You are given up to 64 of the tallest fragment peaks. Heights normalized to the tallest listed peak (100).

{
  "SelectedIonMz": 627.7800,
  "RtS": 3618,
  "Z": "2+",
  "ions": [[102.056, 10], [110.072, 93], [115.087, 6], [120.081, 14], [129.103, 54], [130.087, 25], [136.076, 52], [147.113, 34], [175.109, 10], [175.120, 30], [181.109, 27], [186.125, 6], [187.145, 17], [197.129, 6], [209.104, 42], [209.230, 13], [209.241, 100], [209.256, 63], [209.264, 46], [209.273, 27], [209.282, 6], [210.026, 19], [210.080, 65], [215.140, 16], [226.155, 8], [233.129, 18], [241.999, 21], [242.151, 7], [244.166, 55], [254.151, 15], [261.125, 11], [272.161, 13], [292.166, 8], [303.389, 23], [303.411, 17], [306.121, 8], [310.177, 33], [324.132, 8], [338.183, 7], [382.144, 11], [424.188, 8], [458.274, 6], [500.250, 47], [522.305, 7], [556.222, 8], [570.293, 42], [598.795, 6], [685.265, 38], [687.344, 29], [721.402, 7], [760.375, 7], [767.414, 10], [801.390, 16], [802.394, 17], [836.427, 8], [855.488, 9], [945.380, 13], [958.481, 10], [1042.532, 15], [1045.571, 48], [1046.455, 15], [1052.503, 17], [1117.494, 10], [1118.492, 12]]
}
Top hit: HADTMEPYYK, confident, 99%
Mods: none
Monoisotopic mass: 1253.5387 Da
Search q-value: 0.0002
Precursor neutral mass: 1253.545 Da
Specificity: one end was not made by the enzyme
Stretches of unproven order: T4-M5, P7-Y8
Fragment annotation:
110.072  imm H
129.103  y1-18
136.076  imm Y
209.104  b2
570.293  y4
685.265  b6
147.113  y1
310.177  y2
181.109  a2
130.087  y1-17
1046.455  y8
945.380  b8
1118.492  y9 iso1
1117.494  y9
102.056  imm E
306.121  b3-18
556.222  b5
424.188  internal PYY
292.166  y2-18
324.132  b3

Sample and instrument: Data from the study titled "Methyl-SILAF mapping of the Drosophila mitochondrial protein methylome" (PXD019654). The sample comes from Drosophila melanogaster. Digest: trypsin. Fragmentation by HCD.